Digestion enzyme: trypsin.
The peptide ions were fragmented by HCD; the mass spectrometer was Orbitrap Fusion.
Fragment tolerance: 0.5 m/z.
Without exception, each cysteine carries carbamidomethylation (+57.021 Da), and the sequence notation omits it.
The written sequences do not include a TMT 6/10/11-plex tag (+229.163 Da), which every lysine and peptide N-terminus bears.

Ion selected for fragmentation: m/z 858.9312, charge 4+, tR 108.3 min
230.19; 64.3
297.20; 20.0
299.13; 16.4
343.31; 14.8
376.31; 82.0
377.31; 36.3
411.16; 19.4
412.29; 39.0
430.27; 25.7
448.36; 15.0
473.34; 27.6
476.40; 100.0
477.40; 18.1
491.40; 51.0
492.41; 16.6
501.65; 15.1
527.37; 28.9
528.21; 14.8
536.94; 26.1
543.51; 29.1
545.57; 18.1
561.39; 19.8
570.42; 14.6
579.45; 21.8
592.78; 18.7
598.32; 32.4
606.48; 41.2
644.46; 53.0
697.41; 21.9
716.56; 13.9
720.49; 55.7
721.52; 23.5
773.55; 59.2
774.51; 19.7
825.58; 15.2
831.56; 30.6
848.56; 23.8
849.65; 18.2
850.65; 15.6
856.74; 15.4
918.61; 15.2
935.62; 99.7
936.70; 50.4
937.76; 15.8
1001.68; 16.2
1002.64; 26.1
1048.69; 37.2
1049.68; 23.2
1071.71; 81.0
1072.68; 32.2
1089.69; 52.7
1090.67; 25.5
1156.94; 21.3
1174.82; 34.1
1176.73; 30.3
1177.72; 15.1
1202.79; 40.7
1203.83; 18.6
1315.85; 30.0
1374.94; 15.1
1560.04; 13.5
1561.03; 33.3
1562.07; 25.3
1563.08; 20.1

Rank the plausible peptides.
* FVPAENDSILMNPAQDGEVQLSQNDDK [0.99]

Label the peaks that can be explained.
376.31 → y1
448.36 → a2
473.34 → y2-H2O
476.40 → b2
477.40 → b2+i
491.40 → y2
492.41 → y2+i
545.57 → a3 or b8²⁺
606.48 → y3
644.46 → b4
720.49 → y4
721.52 → y4+i
773.55 → b5
774.51 → b5+i
831.56 → y5-NH3
848.56 → y5
918.61 → y6-NH3
935.62 → y6
936.70 → y6+i
1002.64 → b7
1048.69 → y7
1049.68 → y7+i
1089.69 → b8
1090.67 → b8+i
1176.73 → y8
1177.72 → y8+i
1202.79 → b9
1203.83 → b9+i
1315.85 → b10
1561.03 → b12
1562.07 → b12+i

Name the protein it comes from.
TP53-binding protein 1 (TP53BP1, Q12888), residues 559 to 585.

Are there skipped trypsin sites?
No.

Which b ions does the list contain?
b2, b4, b5, b7, b8, b9, b10 and b12.

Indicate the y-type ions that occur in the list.
y1, y2, y3, y4, y5, y6, y7 and y8.